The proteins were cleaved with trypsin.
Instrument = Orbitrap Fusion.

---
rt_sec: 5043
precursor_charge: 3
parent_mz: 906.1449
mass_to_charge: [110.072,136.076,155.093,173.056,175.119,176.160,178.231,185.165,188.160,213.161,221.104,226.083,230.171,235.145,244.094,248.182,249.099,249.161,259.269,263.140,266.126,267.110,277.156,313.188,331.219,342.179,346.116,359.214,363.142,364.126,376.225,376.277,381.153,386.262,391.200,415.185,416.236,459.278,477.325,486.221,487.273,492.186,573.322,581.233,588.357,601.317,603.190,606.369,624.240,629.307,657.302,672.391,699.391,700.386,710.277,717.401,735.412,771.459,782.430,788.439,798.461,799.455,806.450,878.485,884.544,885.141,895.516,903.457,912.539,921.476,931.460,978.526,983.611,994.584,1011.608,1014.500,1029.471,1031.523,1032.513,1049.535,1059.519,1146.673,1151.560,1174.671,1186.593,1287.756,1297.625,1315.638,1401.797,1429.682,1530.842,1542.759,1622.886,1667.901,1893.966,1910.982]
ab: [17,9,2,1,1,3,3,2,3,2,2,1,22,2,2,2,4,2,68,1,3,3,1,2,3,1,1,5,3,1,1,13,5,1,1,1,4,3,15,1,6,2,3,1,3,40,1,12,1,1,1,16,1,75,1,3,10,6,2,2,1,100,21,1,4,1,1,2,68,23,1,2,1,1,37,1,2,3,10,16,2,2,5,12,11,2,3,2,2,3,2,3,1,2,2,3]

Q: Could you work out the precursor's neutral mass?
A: 2715.413 Da, obtained as 3 × (m/z − 1.00728).

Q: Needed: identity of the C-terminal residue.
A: It is lysine (K).

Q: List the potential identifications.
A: (+229.16)-EGANVVIVYLNEHQDAEETK(+229.16) (99%)

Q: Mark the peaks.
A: b6 at 799.455, b5 at 700.386, b7 at 912.539, b4 at 601.317, b8 at 1011.608, y6 at 921.476, tag ion at 230.171, y5 at 806.450, immonium H at 110.072, y7 at 1049.535, a5 at 672.391, y2 at 477.325, y1 at 376.277, y3 at 606.369, b9 at 1174.671, y8 at 1186.593, y4 at 735.412, y7-NH3 at 1032.513, immonium Y at 136.076, b3 at 487.273, a6 at 771.459, b1 at 359.214, internal-NEH at 381.153, internal-EH-H2O at 249.099, b2 at 416.236, a7 at 884.544, y10 at 1429.682, internal-HQ at 266.126, a4 at 573.322, b15 at 1910.982, y9-H2O at 1297.625, y7-H2O at 1031.523, a1 at 331.219, y11 at 1542.759, internal-NEH-H2O at 363.142, a3 at 459.278, internal-EH at 267.110, y4-H2O at 717.401, y3-H2O at 588.357, internal-NE at 244.094, b10 at 1287.756, b11 at 1401.797, b6-NH3 at 782.430, internal-VI at 213.161, a9 at 1146.673, b13 at 1667.901, internal-YL-CO at 249.161, b12 at 1530.842, y9 at 1315.638, internal-NVV at 313.188, b15-NH3 at 1893.966, internal-VI-CO at 185.165, internal-VY-CO at 235.145, y5-H2O at 788.439, a8 at 983.611, internal-YL at 277.156, internal-GANV at 342.179, internal-VY at 263.140, internal-YLN at 391.200, internal-IVY at 376.225, internal-NE-H2O at 226.083, b7-NH3 at 895.516, b8-NH3 at 994.584